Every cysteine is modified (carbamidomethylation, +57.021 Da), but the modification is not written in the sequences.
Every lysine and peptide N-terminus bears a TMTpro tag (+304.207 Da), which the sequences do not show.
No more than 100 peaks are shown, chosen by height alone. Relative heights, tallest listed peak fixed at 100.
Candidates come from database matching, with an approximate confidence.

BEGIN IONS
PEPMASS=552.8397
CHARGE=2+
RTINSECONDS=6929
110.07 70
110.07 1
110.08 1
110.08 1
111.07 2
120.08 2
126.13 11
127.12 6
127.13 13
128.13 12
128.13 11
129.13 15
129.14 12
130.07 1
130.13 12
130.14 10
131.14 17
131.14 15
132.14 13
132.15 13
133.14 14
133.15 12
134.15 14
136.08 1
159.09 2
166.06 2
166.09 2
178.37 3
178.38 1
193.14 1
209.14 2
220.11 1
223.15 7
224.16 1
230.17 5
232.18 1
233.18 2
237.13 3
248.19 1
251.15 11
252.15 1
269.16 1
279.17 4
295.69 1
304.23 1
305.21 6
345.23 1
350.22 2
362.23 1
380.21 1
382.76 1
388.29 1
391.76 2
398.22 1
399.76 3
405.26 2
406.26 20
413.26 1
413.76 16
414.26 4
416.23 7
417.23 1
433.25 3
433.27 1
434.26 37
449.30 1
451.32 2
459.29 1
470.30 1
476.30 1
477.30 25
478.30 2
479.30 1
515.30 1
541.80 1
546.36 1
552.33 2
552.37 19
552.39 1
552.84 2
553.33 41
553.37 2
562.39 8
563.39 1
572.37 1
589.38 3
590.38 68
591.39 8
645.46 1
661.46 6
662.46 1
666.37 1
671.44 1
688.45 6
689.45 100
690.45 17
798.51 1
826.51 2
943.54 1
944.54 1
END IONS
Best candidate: TAIVHLF
Match probability: 99%
Other contenders: none in contention
Molecular formula: C47[13C]7H86N10[15N]2O12
Theoretical neutral mass: 1103.6664 Da
Error: -1.4 ppm
Bond coverage: 6 of 6
Neutral mass: 1103.665 Da
Termini: one end was not made by the enzyme
Order taken from the database: none
Annotation: 110.07 (imm. H) | 120.08 (imm. F) | 126.13 (reporter ion) | 127.12 (reporter ion) | 127.13 (reporter ion) | 128.13 (reporter ion) | 128.13 (reporter ion) | 129.13 (reporter ion) | 129.14 (reporter ion) | 130.13 (reporter ion) | 130.14 (reporter ion) | 131.14 (reporter ion) | 131.14 (reporter ion) | 132.14 (reporter ion) | 132.15 (reporter ion) | 133.14 (reporter ion) | 133.15 (reporter ion) | 134.15 (reporter ion) | 166.09 (y1) | 209.14 (int. VH-CO) | 223.15 (int. HL-CO) | 224.16 (int. HL-CO iso1) | 237.13 (int. VH) | 251.15 (int. HL) | 252.15 (int. HL iso1) | 279.17 (y2) | 305.21 (tag ion) | 350.22 (int. IVH) | 398.22 (y3-H2O) | 406.26 (b1) | 413.76 (b5++) | 414.26 (b5++ iso1) | 416.23 (y3) | 417.23 (y3 iso1) | 449.30 (a2) | 459.29 (b2-H2O) | 470.30 (b6++) | 477.30 (b2) | 478.30 (b2 iso1) | 479.30 (b2 iso2) | 515.30 (y4) | 552.84 (parent++) | 562.39 (a3) | 563.39 (a3 iso1) | 572.37 (b3-H2O) | 590.38 (b3) | 591.39 (b3 iso1) | 661.46 (a4) | 662.46 (a4 iso1) | 671.44 (b4-H2O) | 689.45 (b4) | 690.45 (b4 iso1) | 798.51 (a5) | 826.51 (b5)

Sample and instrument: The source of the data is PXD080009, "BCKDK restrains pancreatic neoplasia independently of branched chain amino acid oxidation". Sample organism: Mus musculus. Recorded for this sample: material: pancreas tissue; extract: phosphopeptide enrichment (Fe-NTA). Proteins were proteolysed with trypsin. The instrument in this experiment was Orbitrap Fusion Lumos; ions were fragmented by HCD.